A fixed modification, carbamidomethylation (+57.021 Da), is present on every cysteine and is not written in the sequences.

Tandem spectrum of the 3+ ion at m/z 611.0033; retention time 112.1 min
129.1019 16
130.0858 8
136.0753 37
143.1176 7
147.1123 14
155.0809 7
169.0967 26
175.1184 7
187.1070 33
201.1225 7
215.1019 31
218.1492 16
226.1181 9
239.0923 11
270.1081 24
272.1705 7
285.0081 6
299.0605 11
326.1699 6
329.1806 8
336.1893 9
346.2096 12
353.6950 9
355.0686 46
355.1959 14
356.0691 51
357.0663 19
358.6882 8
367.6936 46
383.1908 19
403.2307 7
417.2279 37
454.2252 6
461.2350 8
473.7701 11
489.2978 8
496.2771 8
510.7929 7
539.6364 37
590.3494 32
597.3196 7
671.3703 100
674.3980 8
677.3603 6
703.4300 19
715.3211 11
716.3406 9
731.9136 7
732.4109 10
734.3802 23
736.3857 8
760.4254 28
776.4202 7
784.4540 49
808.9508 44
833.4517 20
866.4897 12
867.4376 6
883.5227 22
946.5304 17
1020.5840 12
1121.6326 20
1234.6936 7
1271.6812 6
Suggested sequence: VDPGDIITHVLPLDQAK
Confidence: 99%
Theoretical neutral mass: 1829.9887 Da | Precursor error: -0.4 ppm | Intensity explained: 52% | Residues the ladder does not order: V1-D2, P12-L13
Interpreted peaks:
  129.1019 y1-H2O
  130.0858 y1-NH3
  147.1123 y1
  155.0809 internal-PG
  187.1070 a2
  201.1225 y2-NH3
  215.1019 b2
  218.1492 y2
  270.1081 internal-DPG
  326.1699 internal-PLD
  329.1806 y3-NH3
  336.1893 y6²⁺
  346.2096 y3
  383.1908 internal-PGDI
  454.2252 internal-PLDQ
  461.2350 y4
  496.2771 internal-PGDII
  510.7929 y9²⁺
  539.6364 y15³⁺
  597.3196 internal-PGDIIT
  671.3703 y6
  674.3980 y12²⁺
  731.9136 y13²⁺
  732.4109 y13²⁺ 13C
  760.4254 y14²⁺
  784.4540 y7
  808.9508 y15²⁺
  866.4897 y8-NH3
  883.5227 y8
  1020.5840 y9
  1121.6326 y10

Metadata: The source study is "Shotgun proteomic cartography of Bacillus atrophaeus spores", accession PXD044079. Biological source: Bacillus atrophaeus ATCC 9372. Experimental condition: strain: ATCC 9372; material: spores; extract: SDS-PAGE single band, trypsin digest. Proteolysis was carried out with trypsin. Analysis was carried out on Q Exactive HF.